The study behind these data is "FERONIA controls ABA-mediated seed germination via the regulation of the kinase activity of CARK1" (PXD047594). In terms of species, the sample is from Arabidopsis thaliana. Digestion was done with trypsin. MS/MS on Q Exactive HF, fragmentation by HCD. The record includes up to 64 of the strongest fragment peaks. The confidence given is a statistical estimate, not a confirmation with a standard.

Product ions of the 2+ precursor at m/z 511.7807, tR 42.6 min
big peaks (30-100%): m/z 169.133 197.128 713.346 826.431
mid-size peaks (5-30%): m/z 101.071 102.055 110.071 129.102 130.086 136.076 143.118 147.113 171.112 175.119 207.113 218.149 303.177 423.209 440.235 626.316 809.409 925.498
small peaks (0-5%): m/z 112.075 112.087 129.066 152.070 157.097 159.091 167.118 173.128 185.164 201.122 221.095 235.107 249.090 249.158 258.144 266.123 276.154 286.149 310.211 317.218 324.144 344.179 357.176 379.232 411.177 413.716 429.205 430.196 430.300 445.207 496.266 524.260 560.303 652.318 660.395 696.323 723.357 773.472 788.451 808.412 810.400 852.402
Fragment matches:
  175.119 y1
  303.177 y2
  440.235 y3
  626.316 y4
  713.346 y5
  357.176 y5(2+)
  826.431 y6
  413.716 y6(2+)
  925.498 y7
  197.128 b2
  310.211 b3
  286.149 y2-NH3
  423.209 y3-NH3
  696.323 y5-NH3
  808.412 y6-H2O
  809.409 y6-NH3
  379.232 b4-H2O
  169.133 a2
  173.128 int LS-CO
  201.122 int LS
  266.123 int HQ
  324.144 int WH
  411.177 int SWH
  524.260 int LSWH
  101.071 immonium Q
  110.071 immonium H
  112.087 immonium R-NH3
  159.091 immonium W
Rank 1: PVLSWHQR
ID confidence: confident
Mods: none
Molecular formula: C47H71N15O11
Calculated monoisotopic mass: 1021.5457 Da
Matched intensity: 72%
Termini: one end was not made by the enzyme
Order not shown by the fragments: none